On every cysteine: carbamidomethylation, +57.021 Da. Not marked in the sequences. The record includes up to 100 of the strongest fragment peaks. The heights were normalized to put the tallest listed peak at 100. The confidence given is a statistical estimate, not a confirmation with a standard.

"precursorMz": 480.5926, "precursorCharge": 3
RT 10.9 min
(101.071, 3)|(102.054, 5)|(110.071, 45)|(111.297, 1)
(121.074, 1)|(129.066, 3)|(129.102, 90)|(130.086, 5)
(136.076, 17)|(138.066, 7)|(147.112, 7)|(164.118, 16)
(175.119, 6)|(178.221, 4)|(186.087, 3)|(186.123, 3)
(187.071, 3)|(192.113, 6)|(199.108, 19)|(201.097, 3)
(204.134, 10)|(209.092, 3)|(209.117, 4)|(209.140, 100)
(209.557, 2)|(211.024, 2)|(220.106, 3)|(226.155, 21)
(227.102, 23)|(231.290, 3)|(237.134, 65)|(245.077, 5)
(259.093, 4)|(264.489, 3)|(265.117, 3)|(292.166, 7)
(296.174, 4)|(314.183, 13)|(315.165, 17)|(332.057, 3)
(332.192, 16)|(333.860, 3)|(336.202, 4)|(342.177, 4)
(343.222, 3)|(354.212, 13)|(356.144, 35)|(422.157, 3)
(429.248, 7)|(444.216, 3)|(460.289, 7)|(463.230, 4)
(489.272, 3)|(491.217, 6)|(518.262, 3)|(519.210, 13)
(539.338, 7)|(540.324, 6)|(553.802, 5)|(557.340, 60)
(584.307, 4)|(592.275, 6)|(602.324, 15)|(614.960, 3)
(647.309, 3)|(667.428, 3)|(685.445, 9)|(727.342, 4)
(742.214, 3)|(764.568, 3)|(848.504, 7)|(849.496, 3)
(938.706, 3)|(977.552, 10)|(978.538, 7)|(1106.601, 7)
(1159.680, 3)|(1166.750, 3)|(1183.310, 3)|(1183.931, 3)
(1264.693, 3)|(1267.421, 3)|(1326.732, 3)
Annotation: {"y1": 147.112, "y2": 204.134, "y3": 332.192, "y4": 460.289, "y5": 557.340, "y6": 685.445, "y6++": 343.222, "y7": 848.504, "y8": 977.552, "y8++": 489.272, "y9": 1106.601, "y9++": 553.802, "y10++": 602.324, "b2": 237.134, "b4": 463.230, "b5": 592.275, "y1-H2O": 129.102, "y1-NH3": 130.086, "y2-H2O": 186.123, "y3-H2O": 314.183, "y3-NH3": 315.165, "y5-NH3": 540.324, "a2": 209.140, "internal QG": 186.087, "internal PE-CO": 199.108, "internal PE-H2O": 209.092, "internal KP": 226.155, "internal PE": 227.102, "internal EE": 259.093, "internal YK": 292.166, "internal PKQ": 354.212, "internal PEE": 356.144, "internal EEY": 422.157, "internal EYKP": 518.262, "internal PEEY": 519.210, "internal PEEYK": 647.309, "immonium Q": 101.071, "immonium E": 102.054, "immonium H": 110.071, "immonium Y": 136.076}
Putative peptide: HVPEEYKPKQGK, 99%
Modified residues: none
Precursor mass error: -0.6 ppm
Order taken from the database: H1-V2

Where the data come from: The technique used to fragment the peptides was HCD. These are synthetic peptides, not a digest.